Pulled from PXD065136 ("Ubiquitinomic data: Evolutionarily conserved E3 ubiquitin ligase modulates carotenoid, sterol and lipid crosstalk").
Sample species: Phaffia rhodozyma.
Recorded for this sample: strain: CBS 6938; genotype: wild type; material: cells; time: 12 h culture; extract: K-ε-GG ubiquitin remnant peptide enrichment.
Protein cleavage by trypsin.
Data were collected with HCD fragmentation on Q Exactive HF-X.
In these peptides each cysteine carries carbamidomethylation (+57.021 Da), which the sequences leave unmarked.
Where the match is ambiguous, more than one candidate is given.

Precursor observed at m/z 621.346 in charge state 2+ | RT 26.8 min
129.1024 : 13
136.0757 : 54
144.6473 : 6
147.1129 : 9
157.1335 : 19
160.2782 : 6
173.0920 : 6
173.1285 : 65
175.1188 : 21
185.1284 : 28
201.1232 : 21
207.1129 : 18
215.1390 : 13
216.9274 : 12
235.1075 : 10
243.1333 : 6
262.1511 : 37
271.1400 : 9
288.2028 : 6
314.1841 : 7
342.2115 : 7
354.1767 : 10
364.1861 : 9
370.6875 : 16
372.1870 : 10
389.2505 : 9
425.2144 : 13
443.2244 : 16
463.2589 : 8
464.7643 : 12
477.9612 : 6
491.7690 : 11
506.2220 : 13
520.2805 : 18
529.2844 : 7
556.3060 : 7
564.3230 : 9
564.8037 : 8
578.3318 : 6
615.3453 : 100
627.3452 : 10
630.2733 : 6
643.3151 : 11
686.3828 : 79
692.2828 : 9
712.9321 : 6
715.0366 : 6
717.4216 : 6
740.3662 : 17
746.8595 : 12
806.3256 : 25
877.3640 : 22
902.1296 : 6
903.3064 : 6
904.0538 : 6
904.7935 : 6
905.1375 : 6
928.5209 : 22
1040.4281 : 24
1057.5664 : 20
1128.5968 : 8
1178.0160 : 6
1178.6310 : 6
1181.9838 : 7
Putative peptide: LAEK(+114.04)APETIR
Conf.: 99%
Runners-up: none in contention
Modifications: a diglycine remnant of ubiquitin on K4
Elemental formula: C53H92N16O18
Calculated mass: 1240.6775 Da
Intensity explained: 41%
Bonds covered: 8 of 9
Source protein: Sphingosine kinase, involved in sphingolipid metabolism (A0A0F7SIP0)
Location: 110-119
Protein's organism: Phaffia rhodozyma
Neutral mass: 1240.677 Da
Labelled peaks:
175.1188	y1
288.2028	y2
389.2505	y3
615.3453	y5
686.3828	y6
928.5209	y7
464.7643	y7++
1057.5664	y8
529.2844	y8++
1128.5968	y9
564.8037	y9++
185.1284	b2
556.3060	b4
627.3452	b5
520.2805	y8-H2O++
157.1335	a2
425.2144	internal-AEK(+114.04)-H2O
443.2244	internal-AEK(+114.04)
Likely also present: SIYANADEDSR/2 at m/z 620.78, with b2 201.1232, y2 262.1511, b3 364.1861, y4 506.2220, y6 692.2828, y7 806.3256, y8 877.3640, y9 1040.4281